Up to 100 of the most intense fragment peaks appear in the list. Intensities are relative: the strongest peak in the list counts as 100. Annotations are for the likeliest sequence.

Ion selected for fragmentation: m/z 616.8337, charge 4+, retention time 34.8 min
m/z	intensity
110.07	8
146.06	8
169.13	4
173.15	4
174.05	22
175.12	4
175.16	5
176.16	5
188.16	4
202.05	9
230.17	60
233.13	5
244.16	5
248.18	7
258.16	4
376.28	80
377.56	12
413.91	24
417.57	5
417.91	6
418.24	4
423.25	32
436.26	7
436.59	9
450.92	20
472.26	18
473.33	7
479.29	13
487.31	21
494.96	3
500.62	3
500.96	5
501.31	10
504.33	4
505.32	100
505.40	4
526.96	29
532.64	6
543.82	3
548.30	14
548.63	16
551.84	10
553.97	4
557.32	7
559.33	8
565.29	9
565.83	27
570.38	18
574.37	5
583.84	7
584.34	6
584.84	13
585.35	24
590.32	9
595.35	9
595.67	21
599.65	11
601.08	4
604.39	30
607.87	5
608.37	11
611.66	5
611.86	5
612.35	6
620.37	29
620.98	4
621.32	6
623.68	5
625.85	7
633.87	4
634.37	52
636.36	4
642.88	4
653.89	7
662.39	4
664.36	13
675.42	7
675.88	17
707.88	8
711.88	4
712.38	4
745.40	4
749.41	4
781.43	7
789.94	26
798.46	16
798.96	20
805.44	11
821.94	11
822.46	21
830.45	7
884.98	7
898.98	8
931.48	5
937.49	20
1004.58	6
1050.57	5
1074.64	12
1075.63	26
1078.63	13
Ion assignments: y1 376.28, y2 505.32, y3 604.39, y4 822.46, y5 937.49, y6 1050.57, b4++ 501.31, b5++ 565.83, b5+++ 377.56, b6++ 634.37, b6+++ 423.25, b7++ 707.88, b7+++ 472.26, b9++ 821.94, b9+++ 548.30, b10+++ 620.98, y2-H2O 487.31, y2-H2O++ 244.16, y4-NH3 805.44, b5-NH3++ 557.32, b6-NH3++ 625.85, int(K[TMT6plex]EEE) 745.40, H immonium 110.07, whole tag 230.17, b9+++ iso1 548.63
Match: [TMT6plex]-RK[TMT6plex]EEEHM[Oxidation]IDW[Dioxidation]VEK[TMT6plex]
Estimated confidence: 0.90
Modifications: a TMT 6/10/11-plex tag on the N-terminus, a TMT 6/10/11-plex tag on K2, oxidation on M7, dioxidation on W10 and a TMT 6/10/11-plex tag on K13
Molecular formula: C99[13C]12H177N24[15N]3O33S
Matched intensity: 46%
Backbone bonds with an ion: 9 of 12
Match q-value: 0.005
Neutral mass: 2463.306 Da
Order not shown by the fragments: R1-E4

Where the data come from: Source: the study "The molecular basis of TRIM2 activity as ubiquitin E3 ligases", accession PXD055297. Species in the dataset: Homo sapiens and Mus musculus. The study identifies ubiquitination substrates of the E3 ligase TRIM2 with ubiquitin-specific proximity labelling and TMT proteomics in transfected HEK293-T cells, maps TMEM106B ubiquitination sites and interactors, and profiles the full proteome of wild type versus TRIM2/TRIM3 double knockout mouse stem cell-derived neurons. The peptides result from digestion with trypsin. Note that fragmentation was by HCD.